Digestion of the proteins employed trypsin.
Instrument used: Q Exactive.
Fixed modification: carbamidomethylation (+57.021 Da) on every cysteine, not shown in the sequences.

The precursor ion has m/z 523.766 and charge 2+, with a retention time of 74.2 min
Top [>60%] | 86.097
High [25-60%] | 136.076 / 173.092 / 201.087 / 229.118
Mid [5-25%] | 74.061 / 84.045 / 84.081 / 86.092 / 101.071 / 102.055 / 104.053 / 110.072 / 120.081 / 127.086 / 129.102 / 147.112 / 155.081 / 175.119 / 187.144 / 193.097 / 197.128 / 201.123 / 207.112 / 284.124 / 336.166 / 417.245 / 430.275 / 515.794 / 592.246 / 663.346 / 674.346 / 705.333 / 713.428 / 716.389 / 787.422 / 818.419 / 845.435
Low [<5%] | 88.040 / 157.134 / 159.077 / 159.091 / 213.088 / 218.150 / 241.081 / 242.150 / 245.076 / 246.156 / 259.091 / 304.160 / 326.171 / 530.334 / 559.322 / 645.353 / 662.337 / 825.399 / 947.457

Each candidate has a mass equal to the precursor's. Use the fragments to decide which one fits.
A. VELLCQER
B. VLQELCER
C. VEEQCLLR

A, VELLCQER.

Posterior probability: 0.99
Fragment ions: 84.05 = Imm-E-H2O, 86.10 = Imm-L/I, 101.07 = Imm-Q, 102.06 = Imm-E, 175.12 = y1, 201.12 = a2, 229.12 = b2, 304.16 = y2, 592.25 = y4, 705.33 = y5, 818.42 = y6, 947.46 = y7